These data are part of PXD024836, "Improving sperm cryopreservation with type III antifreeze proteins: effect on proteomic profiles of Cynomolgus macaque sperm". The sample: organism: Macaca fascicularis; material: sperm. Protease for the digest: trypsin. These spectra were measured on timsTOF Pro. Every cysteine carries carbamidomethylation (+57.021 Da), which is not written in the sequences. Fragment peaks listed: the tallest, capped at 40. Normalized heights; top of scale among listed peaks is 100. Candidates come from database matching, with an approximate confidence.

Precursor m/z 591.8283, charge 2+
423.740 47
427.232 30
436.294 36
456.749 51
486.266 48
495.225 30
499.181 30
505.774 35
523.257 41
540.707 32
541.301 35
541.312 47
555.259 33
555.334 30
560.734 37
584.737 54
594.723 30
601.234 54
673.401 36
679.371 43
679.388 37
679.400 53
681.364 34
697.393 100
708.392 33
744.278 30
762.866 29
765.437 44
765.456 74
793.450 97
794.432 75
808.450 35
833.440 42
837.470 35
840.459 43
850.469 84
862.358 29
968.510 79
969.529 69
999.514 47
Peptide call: TLDRPPIGWK - likely
Measured neutral mass: 1181.642 Da
Fragment ions: b(4) (486.266), y(9)++ (541.312), y(6) (697.393), a(7) (765.456), b(7) (793.450), b(8)-NH3 (833.440), b(8) (850.469), y(8) (968.510)